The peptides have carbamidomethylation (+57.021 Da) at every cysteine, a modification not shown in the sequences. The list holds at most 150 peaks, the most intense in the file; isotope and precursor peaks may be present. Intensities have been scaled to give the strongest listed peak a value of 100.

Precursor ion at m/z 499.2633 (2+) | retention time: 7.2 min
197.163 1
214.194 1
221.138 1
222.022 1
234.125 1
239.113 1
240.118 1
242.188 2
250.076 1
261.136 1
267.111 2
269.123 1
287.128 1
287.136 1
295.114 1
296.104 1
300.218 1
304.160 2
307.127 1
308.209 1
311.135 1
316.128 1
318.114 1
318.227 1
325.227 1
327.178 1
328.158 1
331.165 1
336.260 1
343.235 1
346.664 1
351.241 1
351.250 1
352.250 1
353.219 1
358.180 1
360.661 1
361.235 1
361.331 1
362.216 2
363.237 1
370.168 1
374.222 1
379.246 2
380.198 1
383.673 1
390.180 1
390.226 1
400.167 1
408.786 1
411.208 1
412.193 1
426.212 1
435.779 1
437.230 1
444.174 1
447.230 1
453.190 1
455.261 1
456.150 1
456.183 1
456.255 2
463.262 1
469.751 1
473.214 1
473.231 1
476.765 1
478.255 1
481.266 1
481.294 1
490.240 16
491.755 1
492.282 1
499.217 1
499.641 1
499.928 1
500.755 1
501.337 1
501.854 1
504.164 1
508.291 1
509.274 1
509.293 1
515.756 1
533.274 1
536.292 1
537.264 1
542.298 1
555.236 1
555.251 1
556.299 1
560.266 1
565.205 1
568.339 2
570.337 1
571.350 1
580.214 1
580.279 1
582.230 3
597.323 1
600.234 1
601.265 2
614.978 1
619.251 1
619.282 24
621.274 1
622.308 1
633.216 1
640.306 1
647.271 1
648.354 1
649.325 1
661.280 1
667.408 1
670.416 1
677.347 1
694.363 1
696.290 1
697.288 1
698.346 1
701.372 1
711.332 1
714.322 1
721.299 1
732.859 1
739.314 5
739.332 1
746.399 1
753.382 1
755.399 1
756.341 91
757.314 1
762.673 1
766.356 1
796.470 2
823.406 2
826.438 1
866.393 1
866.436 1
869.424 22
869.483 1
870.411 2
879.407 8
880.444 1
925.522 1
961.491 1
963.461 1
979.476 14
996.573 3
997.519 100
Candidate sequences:
1. KIHEWER, 0.99
PTMs: none
Precursor error: -2.1 ppm
Explained intensity: 75%
Bond coverage: 6 of 6
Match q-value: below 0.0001
Stretches of unproven order: none
Annotation: 997.519 prec, 756.341 y5, 619.282 y4, 869.424 y6, 490.240 y3, 739.314 y5-NH3, 582.230 internal HEWE, 379.246 b3, 601.265 y4-H2O, 362.216 b3-NH3, 242.188 b2, 823.406 b6, 304.160 y2, 694.363 b5, 453.190 internal HEW, 361.235 b3-H2O, 508.291 b4, 351.250 a3, 677.347 b5-NH3, 509.293 b4 iso1, 287.136 y2-NH3, 316.128 internal EW, 426.212 y6-H2O²⁺, 473.214 y3-NH3, 214.194 a2, 352.250 a3 iso1

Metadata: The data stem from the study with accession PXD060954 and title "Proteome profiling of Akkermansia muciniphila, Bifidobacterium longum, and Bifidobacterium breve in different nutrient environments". The biological source of the sample is Akkermansia muciniphila ATCC BAA-835. Sample details: strain: ATCC BAA-835; treatment: monoculture; medium: BHI base medium; material: cell pellet; time: 24 h. Protease for the digest: trypsin. The instrument in this experiment was timsTOF Pro.